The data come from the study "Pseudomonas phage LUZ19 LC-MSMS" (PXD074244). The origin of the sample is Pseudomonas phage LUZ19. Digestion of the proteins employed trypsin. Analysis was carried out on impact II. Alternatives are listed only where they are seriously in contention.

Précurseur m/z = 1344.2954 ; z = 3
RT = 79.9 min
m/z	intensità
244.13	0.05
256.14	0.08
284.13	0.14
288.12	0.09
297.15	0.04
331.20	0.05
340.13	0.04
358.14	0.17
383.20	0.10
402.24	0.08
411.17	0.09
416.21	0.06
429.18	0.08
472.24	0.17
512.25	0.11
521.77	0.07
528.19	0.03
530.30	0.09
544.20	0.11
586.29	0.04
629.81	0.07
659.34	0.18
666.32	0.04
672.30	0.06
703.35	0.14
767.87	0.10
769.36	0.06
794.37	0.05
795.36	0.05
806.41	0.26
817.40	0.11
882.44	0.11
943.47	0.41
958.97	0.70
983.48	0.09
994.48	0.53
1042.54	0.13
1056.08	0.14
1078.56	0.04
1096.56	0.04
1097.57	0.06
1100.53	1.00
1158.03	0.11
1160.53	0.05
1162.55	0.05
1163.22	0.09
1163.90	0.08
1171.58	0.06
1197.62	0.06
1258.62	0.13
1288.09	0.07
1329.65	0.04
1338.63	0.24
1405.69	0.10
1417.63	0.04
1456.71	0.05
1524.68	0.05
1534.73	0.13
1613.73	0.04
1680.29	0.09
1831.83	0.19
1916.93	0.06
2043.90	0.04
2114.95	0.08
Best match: C[Pyro-carbamidomethyl]ITADKPLTLTMQMEDPDAPWVEFSEVHFEQAGVR - 70% / something else - 30%
Precursor neutral mass: 4029.864 Da
Annotated peaks:
288.12 → internal-TAD
331.20 → y3
340.13 → b3-18
358.14 → b3
383.20 → internal-PWV
402.24 → y4
411.17 → b4-18
416.21 → internal-TADK
429.18 → b4
472.24 → y8^2
512.25 → internal-PWVE
521.77 → y9^2
530.30 → y5
544.20 → b5
586.29 → y10^2
629.81 → y11^2
659.34 → y6
666.32 → internal-PDAPWV
672.30 → b6
703.35 → y12^2
767.87 → y13^2
769.36 → b7
794.37 → b14^2
806.41 → y7
817.40 → y14^2
882.44 → b8
943.47 → y8
958.97 → y16^2
983.48 → b9
994.48 → y17^2
1042.54 → y9
1078.56 → b10-18
1096.56 → b10
1100.53 → y19^2
1158.03 → y20^2
1171.58 → y10
1197.62 → b11
1258.62 → y11
1288.09 → y22^2
1338.63 → prec-17^3
1405.69 → y12
1417.63 → y24^2
1456.71 → b13
1524.68 → y26^2
1534.73 → y13
1680.29 → y29^2
1831.83 → b16
1916.93 → y16
2043.90 → b18
2114.95 → b19